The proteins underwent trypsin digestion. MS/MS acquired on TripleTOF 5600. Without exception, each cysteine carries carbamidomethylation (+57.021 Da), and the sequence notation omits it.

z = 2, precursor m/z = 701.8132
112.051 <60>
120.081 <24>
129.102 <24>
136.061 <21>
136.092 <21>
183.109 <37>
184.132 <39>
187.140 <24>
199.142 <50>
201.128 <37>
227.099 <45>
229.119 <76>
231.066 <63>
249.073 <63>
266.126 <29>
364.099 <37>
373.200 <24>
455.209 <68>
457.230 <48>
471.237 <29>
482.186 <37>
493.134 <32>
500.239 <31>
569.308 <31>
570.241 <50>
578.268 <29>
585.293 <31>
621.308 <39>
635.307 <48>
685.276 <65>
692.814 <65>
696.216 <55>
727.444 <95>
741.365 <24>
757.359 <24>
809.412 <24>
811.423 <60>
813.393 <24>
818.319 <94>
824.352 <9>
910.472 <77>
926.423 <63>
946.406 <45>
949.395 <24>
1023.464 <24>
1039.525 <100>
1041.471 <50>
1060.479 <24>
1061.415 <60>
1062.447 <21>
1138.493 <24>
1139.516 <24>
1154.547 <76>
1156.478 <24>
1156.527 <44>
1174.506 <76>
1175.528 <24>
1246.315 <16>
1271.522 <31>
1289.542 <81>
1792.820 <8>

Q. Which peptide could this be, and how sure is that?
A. IDLDKPEVEDDD
Confidence: near certain

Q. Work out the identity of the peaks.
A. y2 249.073, y3 364.099, y4 493.134, y7 818.319, y8 946.406, y9 1061.415, y10 1174.506, y11 1289.542, b2 229.119, b4 457.230, b7 811.423, b8 910.472, b9 1039.525, b10 1154.547, b11++ 635.307, y2-H2O 231.066, y10-H2O 1156.478, y11-H2O 1271.522, precursor-H2O++ 692.814, int. PEVED 570.241

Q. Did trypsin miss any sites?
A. No.

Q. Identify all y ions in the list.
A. y2, y3, y4, y7, y8, y9, y10 and y11.

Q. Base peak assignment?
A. The peak at m/z 1039.525 belongs to b9, i.e. the first 9 residues (IDLDKPEVE), charge 1+.

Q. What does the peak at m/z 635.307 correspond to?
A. The ion observed at m/z 635.307 is b11++. It represents the first 11 residues (IDLDKPEVEDD), charge 2+.